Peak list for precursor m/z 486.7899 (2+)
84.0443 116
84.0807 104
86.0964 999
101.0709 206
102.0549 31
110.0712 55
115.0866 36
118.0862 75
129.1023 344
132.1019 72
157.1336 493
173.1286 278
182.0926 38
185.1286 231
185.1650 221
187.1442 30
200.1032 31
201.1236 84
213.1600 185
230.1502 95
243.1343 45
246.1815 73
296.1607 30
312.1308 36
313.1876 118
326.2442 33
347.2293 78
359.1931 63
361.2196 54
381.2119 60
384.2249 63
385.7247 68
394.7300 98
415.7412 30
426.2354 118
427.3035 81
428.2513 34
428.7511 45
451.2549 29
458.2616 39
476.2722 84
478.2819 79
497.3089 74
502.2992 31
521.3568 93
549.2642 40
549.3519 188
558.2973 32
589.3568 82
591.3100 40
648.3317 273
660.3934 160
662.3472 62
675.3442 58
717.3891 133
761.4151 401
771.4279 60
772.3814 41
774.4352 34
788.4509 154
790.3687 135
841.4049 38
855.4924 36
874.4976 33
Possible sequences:
* ALQAIETKV (0.99)
Elemental formula: C43H77N11O14
Monoisotopic mass: 971.5651 Da
Mass error: +0.1 ppm
Protein's organism: Homo sapiens
Observed mass: 971.565 Da
Order not shown by the fragments: A1-L2
Explained peaks: 84.0443 is E-H2O immonium | 84.0807 is K-NH3 immonium | 86.0964 is L/I immonium | 101.0709 is Q immonium | 102.0549 is E immonium | 118.0862 is y1+ | 157.1336 is a2+ | 185.1286 is b2+ | 200.1032 is int(QA) | 230.1502 is int(TK) | 243.1343 is int(IE) | 246.1815 is y2+ | 296.1607 is b3-NH3+ | 313.1876 is b3+ | 347.2293 is y3+ | 359.1931 is int(ETK) | 384.2249 is b4+ | 385.7247 is y7-H2O++ | 394.7300 is y7++ | 428.2513 is b8++ | 458.2616 is y4-H2O+ | 476.2722 is y4+ | 478.2819 is p-NH3++ | 497.3089 is b5+ | 589.3568 is y5+ | 660.3934 is y6+ | 771.4279 is y7-NH3+ | 788.4509 is y7+ | 855.4924 is b8+

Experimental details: In terms of species, the sample is from Homo sapiens. Sample conditions: run type: fraction series; strain: SK-N-MC expressing HLA-A*02:01; material: cells; health: Ewing sarcoma; treatment: interferon gamma; dose: 100 IU/mL; time: 24 h; extract: HLA class I peptides (bb7.2 immunoprecipitation); fraction: 6. The peptides were not produced by a protease digestion step. Acquisition: HCD on Orbitrap Fusion.